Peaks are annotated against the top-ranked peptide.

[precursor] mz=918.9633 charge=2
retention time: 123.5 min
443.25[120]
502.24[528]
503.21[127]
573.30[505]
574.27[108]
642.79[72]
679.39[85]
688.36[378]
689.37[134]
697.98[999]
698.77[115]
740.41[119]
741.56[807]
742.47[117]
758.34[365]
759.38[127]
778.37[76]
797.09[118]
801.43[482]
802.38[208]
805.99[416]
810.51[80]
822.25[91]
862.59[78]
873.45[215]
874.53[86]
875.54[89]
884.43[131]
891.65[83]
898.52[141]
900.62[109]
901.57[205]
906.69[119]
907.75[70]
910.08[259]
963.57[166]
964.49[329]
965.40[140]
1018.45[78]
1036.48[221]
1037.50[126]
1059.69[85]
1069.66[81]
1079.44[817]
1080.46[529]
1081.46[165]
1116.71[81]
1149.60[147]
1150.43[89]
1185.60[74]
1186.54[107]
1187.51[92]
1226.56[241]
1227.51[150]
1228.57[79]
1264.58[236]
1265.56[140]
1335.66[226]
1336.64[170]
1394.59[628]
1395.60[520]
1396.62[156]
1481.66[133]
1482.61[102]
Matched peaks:
ion	m/z
y(4)	502.24
y(5)	573.30
y(6)	688.36
y(7)	801.43
y(8)	964.49
y(9)	1079.44
y(10)	1226.56
y(12)	1394.59
y(12)(2+)	697.98
y(13)	1481.66
y(13)(2+)	741.56
y(14)(2+)	805.99
y(15)(2+)	862.59
b(4)	443.25
b(7)	758.34
b(8)	873.45
b(9)	1036.48
b(10)	1149.60
b(11)	1264.58
b(12)	1335.66
b(7)-H2O	740.41
b(9)-H2O	1018.45
prec-H2O(2+)	910.08
y(4) iso1	503.21
y(5) iso1	574.27
y(6) iso1	689.37
b(7) iso1	759.38
y(7) iso1	802.38
b(8) iso1	874.53
y(8) iso1	965.40
b(9) iso1	1037.50
y(9) iso1	1080.46
b(10) iso1	1150.43
y(10) iso1	1227.51
b(11) iso1	1265.56
b(12) iso1	1336.64
y(12) iso1	1395.60
y(13) iso1	1482.61
Best candidate: IIESPAFN(deam)YLDAPVMR
Confidence: 0.99
Other possibilities: none close
PTMs: deamidation on N8 | Chemical formula: C84H129N19O25S | Mass error: -0.4 ppm | Intensity explained: 80% | Observed mass: 1835.912 Da | Order not fixed by the main ion series: P5-A6, P13-R16

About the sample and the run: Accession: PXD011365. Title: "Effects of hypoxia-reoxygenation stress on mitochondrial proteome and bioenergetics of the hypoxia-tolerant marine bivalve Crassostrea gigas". The sample comes from Magallana gigas. Sample details: material: gill mitochondria; extract: phosphoprotein-enriched mitochondrial proteins. Proteins were subjected to digestion with trypsin. Fragmentation by CID. Low-resolution MS/MS; allow 0.5 m/z on fragment masses.